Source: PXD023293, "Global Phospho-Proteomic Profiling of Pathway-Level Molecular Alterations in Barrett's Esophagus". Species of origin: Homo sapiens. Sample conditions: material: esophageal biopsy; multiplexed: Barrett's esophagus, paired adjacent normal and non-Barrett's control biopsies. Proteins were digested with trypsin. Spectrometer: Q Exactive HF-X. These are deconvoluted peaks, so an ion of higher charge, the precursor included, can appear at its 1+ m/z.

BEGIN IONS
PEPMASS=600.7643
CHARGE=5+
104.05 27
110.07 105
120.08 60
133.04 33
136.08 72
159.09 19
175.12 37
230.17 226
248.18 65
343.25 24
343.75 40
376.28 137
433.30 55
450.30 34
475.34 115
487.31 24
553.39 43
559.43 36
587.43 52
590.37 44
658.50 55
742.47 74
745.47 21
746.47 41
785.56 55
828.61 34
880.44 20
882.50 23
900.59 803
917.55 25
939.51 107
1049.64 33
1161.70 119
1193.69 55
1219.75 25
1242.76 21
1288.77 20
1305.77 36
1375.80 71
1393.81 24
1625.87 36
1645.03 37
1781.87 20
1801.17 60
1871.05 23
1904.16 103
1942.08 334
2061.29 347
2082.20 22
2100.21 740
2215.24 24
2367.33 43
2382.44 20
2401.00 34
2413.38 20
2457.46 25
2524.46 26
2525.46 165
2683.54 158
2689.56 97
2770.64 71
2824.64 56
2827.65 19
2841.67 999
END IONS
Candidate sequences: {"[+229.1629]-K[+229.1629]VVDPFSK[+229.1629]K[+229.1629]DWYDVK[+229.1629]": 0.99}
PTMs: a TMT 6/10/11-plex tag on the N-terminus, a TMT 6/10/11-plex tag on K1, a TMT 6/10/11-plex tag on K8, a TMT 6/10/11-plex tag on K9 and a TMT 6/10/11-plex tag on K15
Formula: C128[13C]20H232N25[15N]5O34
Calculated monoisotopic mass: 2998.7870 Da
Error: -0.6 ppm
Share of listed intensity explained: 51%
Backbone bonds with an ion: 8 of 14
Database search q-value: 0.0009
Source protein: Small ribosomal subunit protein eS1 (RPS3A, P61247)
Residues: 20-34
Protein's organism: Homo sapiens
Measured neutral mass: 2998.785 Da
Order not shown by the fragments: P5-D10, W11-Y12
Annotated peaks:
immonium F	120.08
immonium Y	136.08
immonium W	159.09
tag ion	230.17
b2(2+)	343.75
y1	376.28
y2	475.34
a1	559.43
b1	587.43
y3	590.37
a2	658.50
b3	785.56
b4	900.59
y5	939.51
int. PFSK[+229.1629]K[+229.1629]D	1161.70
b10	2061.29
y11-H2O	2082.20
y11	2100.21
y12	2215.24
y14	2413.38
b13	2525.46